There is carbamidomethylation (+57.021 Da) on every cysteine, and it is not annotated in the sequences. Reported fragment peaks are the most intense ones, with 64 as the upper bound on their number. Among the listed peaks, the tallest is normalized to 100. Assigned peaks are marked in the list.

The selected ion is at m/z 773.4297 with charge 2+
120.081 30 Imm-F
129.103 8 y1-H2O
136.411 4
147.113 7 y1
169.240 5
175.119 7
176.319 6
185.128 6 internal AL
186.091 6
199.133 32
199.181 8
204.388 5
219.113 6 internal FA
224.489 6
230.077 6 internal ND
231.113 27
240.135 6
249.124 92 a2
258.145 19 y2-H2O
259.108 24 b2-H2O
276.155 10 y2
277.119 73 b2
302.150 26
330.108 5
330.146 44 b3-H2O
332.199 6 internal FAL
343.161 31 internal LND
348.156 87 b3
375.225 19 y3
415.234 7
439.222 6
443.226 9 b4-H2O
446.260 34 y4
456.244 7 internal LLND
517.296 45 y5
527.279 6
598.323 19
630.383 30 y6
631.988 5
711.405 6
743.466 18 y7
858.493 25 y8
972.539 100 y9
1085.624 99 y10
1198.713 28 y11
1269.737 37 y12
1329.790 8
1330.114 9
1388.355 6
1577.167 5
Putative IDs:
- EFALLNDLLAAVEK (99%)
Chemical formula: C71H116N16O22; Calculated monoisotopic mass: 1544.8450 Da; Bond coverage: 12 of 13; Protein: Alpha-soluble NSF attachment protein (BJF96_g7936, A0A2J8BVI0); Location: 237-250; Precursor neutral mass: 1544.845 Da; Order not shown by the fragments: E1-F2

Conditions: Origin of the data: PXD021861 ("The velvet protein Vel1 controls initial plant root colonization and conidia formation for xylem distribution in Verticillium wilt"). Organism(s): Verticillium dahliae JR2. Digestion: trypsin. The instrument in this experiment was Q Exactive HF. Fragment m/z values are singly charged equivalents where a charge could be assigned, and as recorded otherwise.